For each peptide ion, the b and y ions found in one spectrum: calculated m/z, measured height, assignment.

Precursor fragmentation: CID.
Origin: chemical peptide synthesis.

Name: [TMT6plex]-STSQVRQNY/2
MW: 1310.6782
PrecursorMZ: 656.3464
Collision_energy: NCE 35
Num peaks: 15
296.124 4 y2
317.202 18 b1
418.250 14 b2
444.759 82 b6(2+)
505.282 18 b3
508.788 25 b7(2+)
565.809 75 b8(2+)
580.284 21 y4
633.341 100 b4
679.352 14 y5
732.409 79 b5
807.411 11 y6
888.510 14 b6
894.443 29 y7
995.490 39 y8

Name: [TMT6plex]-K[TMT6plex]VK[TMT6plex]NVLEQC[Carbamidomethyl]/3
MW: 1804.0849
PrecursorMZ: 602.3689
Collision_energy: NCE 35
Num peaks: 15
179.048 5 y1
294.218 2 b1(2+)
307.107 3 y2
343.752 2 b2(2+)
522.381 7 b3(2+)
549.234 15 y4
560.305 2 y7(2+)
579.402 10 b4(2+)
587.428 33 b1
628.937 38 b5(2+)
685.479 31 b6(2+)
686.497 30 b2
750.000 100 b7(2+)
814.029 36 b8(2+)
1119.603 1 y7

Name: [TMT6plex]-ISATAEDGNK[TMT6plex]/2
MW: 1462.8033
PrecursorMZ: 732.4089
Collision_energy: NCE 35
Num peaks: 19
343.254 18 b1
376.276 12 y1
430.286 15 b2
431.727 3 y6(2+)
490.319 3 y2
501.323 14 b3
547.340 100 y3
602.371 16 b4
662.367 20 y4
673.408 11 b5
791.410 12 y5
802.451 17 b6
862.447 17 y6
917.478 82 b7
963.494 19 y7
974.499 3 b8
1034.532 11 y8
1088.542 6 b9
1121.564 40 y9

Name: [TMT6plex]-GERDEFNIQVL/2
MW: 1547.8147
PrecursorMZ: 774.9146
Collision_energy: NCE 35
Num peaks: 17
231.170 1 y2
359.229 2 y3
416.234 3 b2
472.313 2 y4
539.262 8 b7(2+)
572.335 7 b3
586.356 2 y5
595.804 6 b8(2+)
659.833 100 b9(2+)
687.362 10 b4
709.367 53 b10(2+)
816.405 2 b5
963.473 1 b6
1077.516 2 b7
1133.595 1 y9
1190.600 7 b8
1318.659 4 b9

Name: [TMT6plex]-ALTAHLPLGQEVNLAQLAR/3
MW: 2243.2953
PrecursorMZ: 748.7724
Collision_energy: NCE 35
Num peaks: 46
246.156 2 y2
301.207 3 b1
359.240 6 y3
362.221 39 b5(2+)
414.291 4 b2
418.763 31 b6(2+)
467.290 7 b7(2+)
487.299 10 y4
507.291 3 y9(2+)
515.339 7 b3
523.832 14 b8(2+)
552.342 8 b9(2+)
558.336 19 y5
571.320 5 y10(2+)
586.376 28 b4
599.831 2 y11(2+)
616.372 10 b10(2+)
656.373 5 y12(2+)
671.420 12 y6
680.893 29 b11(2+)
704.899 100 y13(2+)
723.435 42 b5
730.427 47 b12(2+)
761.441 16 y14(2+)
785.463 25 y7
787.449 14 b13(2+)
829.970 4 y15(2+)
836.519 80 b6
843.991 19 b14(2+)
865.489 2 y16(2+)
879.509 9 b15(2+)
884.531 22 y8
916.013 4 y17(2+)
933.572 3 b7
943.539 11 b16(2+)
972.555 4 y18(2+)
1000.081 9 b17(2+)
1013.574 13 y9
1035.599 14 b18(2+)
1046.656 5 b8
1103.677 2 b9
1141.632 8 y10
1198.654 19 y11
1311.738 4 y12
1408.791 26 y13
1521.875 1 y14

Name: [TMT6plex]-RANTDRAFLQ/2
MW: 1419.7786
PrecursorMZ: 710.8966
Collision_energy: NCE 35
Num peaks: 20
260.160 1 y2
386.271 8 b1
394.217 6 b5(2+)
407.229 1 y3
457.308 2 b2
472.267 14 b6(2+)
478.266 4 y4
507.786 7 b7(2+)
571.351 5 b3
581.320 18 b8(2+)
634.367 100 y5
637.862 96 b9(2+)
672.399 16 b4
749.394 5 y6
787.426 98 b5
850.442 3 y7
943.527 3 b6
964.485 6 y8
1035.522 24 y9
1274.717 2 b9

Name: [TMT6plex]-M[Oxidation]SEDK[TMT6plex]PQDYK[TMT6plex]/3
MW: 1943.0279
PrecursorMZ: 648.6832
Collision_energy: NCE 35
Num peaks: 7
533.286 11 b5(2+)
539.339 67 y2
618.871 100 y6(2+)
703.355 56 b8(2+)
708.307 44 b4
784.887 22 b9(2+)
879.477 22 y5